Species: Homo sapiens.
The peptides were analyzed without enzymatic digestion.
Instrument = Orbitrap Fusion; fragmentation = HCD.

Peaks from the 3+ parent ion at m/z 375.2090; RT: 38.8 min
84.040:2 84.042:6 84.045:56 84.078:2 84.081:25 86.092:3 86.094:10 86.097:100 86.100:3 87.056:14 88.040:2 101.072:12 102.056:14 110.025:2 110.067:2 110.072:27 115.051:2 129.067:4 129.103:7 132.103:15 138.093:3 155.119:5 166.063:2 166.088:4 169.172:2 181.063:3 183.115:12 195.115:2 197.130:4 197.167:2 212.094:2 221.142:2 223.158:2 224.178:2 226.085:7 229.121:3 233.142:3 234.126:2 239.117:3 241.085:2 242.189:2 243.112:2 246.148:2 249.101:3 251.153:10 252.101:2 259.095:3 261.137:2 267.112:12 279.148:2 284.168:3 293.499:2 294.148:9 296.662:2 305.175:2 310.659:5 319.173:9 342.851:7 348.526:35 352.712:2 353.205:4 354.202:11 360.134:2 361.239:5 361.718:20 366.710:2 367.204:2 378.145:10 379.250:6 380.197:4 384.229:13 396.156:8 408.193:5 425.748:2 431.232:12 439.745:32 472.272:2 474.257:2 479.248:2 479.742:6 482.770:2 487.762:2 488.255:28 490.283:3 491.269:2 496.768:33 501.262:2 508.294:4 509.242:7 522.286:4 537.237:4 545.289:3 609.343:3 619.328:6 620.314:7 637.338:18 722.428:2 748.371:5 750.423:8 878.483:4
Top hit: KLHEEIQNL (99%)
Chemical formula: C49H82N14O16 | Theoretical neutral mass: 1122.6033 Da | Matched intensity: 67% | Cleavages seen: 7 of 8 | From protein: Telomeric repeat-binding factor 1 (TERF1, P54274) | Protein positions: 167-175 | Protein's organism: Homo sapiens | Precursor neutral mass: 1122.605 Da
Matched peaks:
- immonium L/I, 86.097
- immonium E-H2O, 84.045
- b8^2+, 496.768
- b7^2+, 439.745
- b8-NH3^2+, 488.255
- immonium H, 110.072
- immonium K-NH3, 84.081
- b5, 637.338
- y1, 132.103
- immonium E, 102.056
- immonium N, 87.056
- immonium Q, 101.072
- b7-NH3^2+, 431.232
- HE internal, 267.112
- HEE-H2O internal, 378.145
- LH internal, 251.153
- b5^2+, 319.173
- b6, 750.423
- HEE internal, 396.156
- LHEE internal, 509.242
- b5-NH3, 620.314
- b3, 379.250
- b5-H2O, 619.328
- b5-NH3^2+, 310.659
- b3-H2O, 361.239
- b7, 878.483
- LHE internal, 380.197
- b4, 508.294
- y2-NH3, 229.121
- HE-H2O internal, 249.101
- b4-H2O, 490.283
- HE-CO internal, 239.117
- a5, 609.343
- EE internal, 259.095
- a6, 722.428
- b6-H2O^2+, 366.710
- EE-H2O internal, 241.085
- b4-NH3, 491.269
- b2, 242.189
- b6-NH3^2+, 367.204
- b2-H2O, 224.178
- LH-CO internal, 223.158
- y2, 246.148
- QN internal, 243.112
- b8-H2O^2+, 487.762